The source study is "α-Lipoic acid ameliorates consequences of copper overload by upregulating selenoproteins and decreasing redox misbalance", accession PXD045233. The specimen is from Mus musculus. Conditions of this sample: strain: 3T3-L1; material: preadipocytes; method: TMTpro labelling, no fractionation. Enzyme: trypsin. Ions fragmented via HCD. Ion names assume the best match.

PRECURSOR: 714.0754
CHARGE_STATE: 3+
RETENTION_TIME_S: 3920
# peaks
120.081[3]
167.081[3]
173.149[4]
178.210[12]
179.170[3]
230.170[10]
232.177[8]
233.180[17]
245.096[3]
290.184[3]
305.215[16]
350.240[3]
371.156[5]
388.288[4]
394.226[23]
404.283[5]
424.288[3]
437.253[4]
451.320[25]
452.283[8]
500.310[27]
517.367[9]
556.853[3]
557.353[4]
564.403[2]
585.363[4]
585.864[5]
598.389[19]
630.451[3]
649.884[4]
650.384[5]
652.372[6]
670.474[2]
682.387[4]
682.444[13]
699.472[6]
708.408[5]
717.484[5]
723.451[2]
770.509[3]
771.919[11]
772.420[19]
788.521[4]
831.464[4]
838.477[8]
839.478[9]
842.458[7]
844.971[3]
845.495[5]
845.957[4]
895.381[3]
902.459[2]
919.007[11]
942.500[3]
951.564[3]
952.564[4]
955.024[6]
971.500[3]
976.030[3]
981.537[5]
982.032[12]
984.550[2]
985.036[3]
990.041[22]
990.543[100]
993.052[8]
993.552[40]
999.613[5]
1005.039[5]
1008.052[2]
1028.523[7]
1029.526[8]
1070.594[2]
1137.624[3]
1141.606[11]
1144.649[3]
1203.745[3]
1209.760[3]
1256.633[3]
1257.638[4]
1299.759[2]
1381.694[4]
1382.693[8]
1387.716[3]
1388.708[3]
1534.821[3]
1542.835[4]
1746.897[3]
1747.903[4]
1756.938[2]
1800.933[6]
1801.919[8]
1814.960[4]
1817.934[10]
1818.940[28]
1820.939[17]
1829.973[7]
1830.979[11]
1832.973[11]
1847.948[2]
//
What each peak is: b3++ (500.310); y1 (451.320); b8++ 13C (772.420); y2 (598.389); whole tag (305.215); b8++ (771.919); y7 (1141.606); y6 13C (1029.526); b1 (452.283); y6 (1028.523); y4 (842.458); b6++ 13C (650.384); b3 (999.613); b5++ 13C (585.864); b8 (1542.835); y8 13C (1257.638); b6++ (649.884); b5++ (585.363); b4++ 13C (557.353); y8 (1256.633); y9++ (844.971); immonium F (120.081); b4++ (556.853); y5 (971.500); a1 (424.288)
Likeliest peptide: (+304.21)-FK(+304.21)DLGEEN(+0.98)FK(+304.21)
Match probability: 98%
Modified residues: a TMTpro tag on the N-terminus, a TMTpro tag on K2, deamidation on N8 and a TMTpro tag on K10 | Molecular formula: C80[13C]21H157N15[15N]6O28 | Error: +0.5 ppm | Share of listed intensity explained: 27% | Bonds covered: 8 of 9 | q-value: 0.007 | Protein match: Albumin (ALB, P02768) | Residues: 35-44 | Taxon: Homo sapiens | Precursor neutral mass: 2139.204 Da